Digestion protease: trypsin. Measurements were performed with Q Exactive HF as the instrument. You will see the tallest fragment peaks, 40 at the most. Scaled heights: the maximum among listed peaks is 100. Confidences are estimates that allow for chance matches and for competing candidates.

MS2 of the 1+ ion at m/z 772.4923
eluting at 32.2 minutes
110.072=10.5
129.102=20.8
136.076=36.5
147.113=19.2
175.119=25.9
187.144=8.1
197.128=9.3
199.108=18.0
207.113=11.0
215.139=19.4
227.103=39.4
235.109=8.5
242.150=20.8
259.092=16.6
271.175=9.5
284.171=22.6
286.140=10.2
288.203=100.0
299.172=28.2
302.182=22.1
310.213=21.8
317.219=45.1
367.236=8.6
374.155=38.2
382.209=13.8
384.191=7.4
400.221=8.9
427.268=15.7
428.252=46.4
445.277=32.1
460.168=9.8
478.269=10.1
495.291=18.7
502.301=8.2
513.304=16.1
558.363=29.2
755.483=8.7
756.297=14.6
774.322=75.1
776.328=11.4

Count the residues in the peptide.
Number of residues: 7.

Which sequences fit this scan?
LTIQGLK - 99%

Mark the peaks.
147.113 → y1
317.219 → y3
445.277 → y4
558.363 → y5
215.139 → b2
513.304 → b5
129.102 → y1-H2O
427.268 → y4-H2O
428.252 → y4-NH3
495.291 → b5-H2O
187.144 → a2
299.172 → int(IQG)
400.221 → int(TIQG)

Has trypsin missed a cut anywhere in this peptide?
Zero.